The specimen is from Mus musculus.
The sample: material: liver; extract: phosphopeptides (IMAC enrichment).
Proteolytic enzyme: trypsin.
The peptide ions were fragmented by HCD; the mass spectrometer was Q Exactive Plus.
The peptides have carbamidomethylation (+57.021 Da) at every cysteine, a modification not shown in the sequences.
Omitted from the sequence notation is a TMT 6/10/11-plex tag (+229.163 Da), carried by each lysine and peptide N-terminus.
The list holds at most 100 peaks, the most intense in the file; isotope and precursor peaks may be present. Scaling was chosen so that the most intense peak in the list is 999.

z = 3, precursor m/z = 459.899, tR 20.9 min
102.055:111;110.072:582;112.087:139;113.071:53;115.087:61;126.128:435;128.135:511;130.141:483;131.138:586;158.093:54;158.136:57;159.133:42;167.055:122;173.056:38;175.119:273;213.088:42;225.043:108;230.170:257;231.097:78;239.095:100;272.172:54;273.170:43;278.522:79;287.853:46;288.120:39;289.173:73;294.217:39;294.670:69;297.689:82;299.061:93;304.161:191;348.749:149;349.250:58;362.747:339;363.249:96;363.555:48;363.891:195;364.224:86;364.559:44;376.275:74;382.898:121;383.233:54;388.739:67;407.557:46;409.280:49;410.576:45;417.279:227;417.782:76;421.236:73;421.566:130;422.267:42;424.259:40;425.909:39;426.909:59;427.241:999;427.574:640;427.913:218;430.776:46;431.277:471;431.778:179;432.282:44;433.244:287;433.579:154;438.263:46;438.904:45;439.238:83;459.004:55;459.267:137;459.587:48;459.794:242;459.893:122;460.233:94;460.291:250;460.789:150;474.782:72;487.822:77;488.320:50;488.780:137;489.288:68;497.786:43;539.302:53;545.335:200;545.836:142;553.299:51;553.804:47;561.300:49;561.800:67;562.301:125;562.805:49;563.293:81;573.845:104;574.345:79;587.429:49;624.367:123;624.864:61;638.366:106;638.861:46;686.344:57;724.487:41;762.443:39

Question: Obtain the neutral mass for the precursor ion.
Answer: The calculation (m/z − 1.00728) × 3 returns 1376.675 Da.

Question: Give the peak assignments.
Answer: 102.055 [imm. E], 110.072 [imm. H], 112.087 [imm. R-17], 126.128 [tag reporter], 128.135 [tag reporter], 130.141 [tag reporter], 131.138 [tag reporter], 158.093 [y1-17], 175.119 [y1], 230.170 [tag ion], 289.173 [b3-17^2], 297.689 [b3^2], 304.161 [y2], 388.739 [b5-98^2], 424.259 [b6-98^2], 427.241 [prec-98^3], 427.574 [prec-98^3 iso1], 438.263 [b2], 488.780 [b7-98^2], 553.299 [b8-98^2], 553.804 [b8-98^2 iso1], 686.344 [y6-98]

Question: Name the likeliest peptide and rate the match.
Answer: AHRLS(+79.97)AEER 99%

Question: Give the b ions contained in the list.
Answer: b2 and b3.